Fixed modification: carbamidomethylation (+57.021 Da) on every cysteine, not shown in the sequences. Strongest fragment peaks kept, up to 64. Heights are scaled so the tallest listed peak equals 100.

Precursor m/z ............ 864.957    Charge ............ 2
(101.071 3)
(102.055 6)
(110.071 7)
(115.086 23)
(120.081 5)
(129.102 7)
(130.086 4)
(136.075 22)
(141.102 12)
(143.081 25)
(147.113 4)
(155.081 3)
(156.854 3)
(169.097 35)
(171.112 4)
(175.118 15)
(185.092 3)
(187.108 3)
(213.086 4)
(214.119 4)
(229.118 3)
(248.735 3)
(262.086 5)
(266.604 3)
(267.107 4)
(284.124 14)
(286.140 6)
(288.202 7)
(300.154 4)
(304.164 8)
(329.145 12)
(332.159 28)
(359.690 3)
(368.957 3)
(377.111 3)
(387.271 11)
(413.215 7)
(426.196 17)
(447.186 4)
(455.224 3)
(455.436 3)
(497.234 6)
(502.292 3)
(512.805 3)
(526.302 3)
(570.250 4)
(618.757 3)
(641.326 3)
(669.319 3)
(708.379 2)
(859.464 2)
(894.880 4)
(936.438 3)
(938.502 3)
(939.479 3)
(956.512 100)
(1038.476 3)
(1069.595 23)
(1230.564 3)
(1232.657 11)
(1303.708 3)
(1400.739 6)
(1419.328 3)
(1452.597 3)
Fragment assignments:
| m/z | ion |
|---|---|
| 101.071 | imm Q |
| 115.086 | a1 |
| 136.075 | imm Y |
| 141.102 | internal PA-CO |
| 143.081 | b1 |
| 169.097 | internal PA |
| 175.118 | y1 |
| 185.092 | internal DP-CO |
| 213.086 | internal DP |
| 214.119 | b2 |
| 284.124 | internal ADP |
| 288.202 | y2 |
| 329.145 | b3 |
| 332.159 | internal PAY |
| 387.271 | y3 |
| 426.196 | b4 |
| 447.186 | internal DPAY |
| 455.224 | internal PTQQ |
| 497.234 | b5 |
| 502.292 | y4 |
| 526.302 | y9-H2O^2+ |
| 570.250 | internal PTQQD |
| 669.319 | internal PTQQDV |
| 859.464 | y7 |
| 938.502 | y8-H2O |
| 939.479 | y8-NH3 |
| 956.512 | y8 |
| 1069.595 | y9 |
| 1232.657 | y10 |
| 1303.708 | y11 |
| 1400.739 | y12 |
Hits:
1. (+43.01)-VADPAYLPTQQDVLR (0.99)
Modifications: carbamylation on the N-terminus
Calculated monoisotopic mass: 1727.8842 Da
Explained intensity: 77%
Bond coverage: 12 of 14
Species: Homo sapiens
Neutral mass: 1727.899 Da
Order not shown by the fragments: T9-Q11

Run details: The sample material stems from Homo sapiens. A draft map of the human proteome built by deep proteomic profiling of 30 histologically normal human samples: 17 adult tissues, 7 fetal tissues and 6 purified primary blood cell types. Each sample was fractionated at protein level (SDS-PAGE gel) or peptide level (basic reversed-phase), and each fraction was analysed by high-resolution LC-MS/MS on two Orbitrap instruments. Sample details: clinical group: histologically normal; time: adult; material: platelets; extract: basic reversed-phase peptide fractionation; method: basic reversed-phase fractionation, LTQ Orbitrap Velos; fraction: 06. Enzyme: trypsin. The data were collected using HCD fragmentation.